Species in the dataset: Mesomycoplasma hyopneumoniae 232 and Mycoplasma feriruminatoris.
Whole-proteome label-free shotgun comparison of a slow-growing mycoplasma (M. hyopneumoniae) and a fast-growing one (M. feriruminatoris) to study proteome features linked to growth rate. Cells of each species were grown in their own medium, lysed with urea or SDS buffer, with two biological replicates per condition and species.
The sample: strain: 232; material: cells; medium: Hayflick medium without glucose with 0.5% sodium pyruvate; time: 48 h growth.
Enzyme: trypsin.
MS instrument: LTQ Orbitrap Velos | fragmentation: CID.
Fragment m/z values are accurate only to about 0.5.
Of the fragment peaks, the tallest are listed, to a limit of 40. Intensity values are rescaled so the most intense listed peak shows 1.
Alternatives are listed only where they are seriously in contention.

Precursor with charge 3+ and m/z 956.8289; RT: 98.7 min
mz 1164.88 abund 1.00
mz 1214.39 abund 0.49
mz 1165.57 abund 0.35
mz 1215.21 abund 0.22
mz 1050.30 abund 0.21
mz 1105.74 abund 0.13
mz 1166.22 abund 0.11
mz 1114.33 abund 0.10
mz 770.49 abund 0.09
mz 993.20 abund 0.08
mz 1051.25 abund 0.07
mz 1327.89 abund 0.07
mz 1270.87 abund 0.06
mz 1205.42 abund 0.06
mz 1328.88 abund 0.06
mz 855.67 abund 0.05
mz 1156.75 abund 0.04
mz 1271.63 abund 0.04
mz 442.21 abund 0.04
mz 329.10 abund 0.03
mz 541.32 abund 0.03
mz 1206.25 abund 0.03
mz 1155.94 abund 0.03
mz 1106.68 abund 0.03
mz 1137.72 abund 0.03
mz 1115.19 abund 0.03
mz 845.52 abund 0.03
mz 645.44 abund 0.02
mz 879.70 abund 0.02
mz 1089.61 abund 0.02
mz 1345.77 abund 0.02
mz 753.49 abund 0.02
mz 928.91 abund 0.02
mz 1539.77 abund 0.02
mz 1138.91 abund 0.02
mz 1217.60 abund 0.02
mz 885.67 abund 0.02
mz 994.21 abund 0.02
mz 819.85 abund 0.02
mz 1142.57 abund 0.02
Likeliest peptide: ITNLVTQNAGFAVGHQQMLSLFTSYK (confidence 0.99)
PTMs: none
Monoisotopic mass: 2867.4640 Da
Intensity explained: 64%
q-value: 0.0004
Protein match: Ascorbate-specific PTS system EIIC component (sgaT, Q600R6)
Species: Mesomycoplasma hyopneumoniae
Observed mass: 2867.465 Da
Residues whose order the peaks leave open: I1-T2, A9-G10, A12-V13, G14-H15, M18-L19, S20-L21, F22-K26
Ion assignments: b3 = 329.10, b4 = 442.21, b5 = 541.32, y5 = 645.44, b7 or y13²⁺ = 770.49, y7 = 845.52, y15²⁺ = 855.67, y16²⁺ = 928.91, y18²⁺ = 993.20, y19²⁺ = 1050.30, y9 = 1089.61, y20²⁺ = 1114.33, y21²⁺ = 1164.88, y22²⁺ = 1214.39, y10 = 1217.60, y23²⁺ = 1270.87, y24²⁺ = 1327.89, y11 = 1345.77, y13 = 1539.77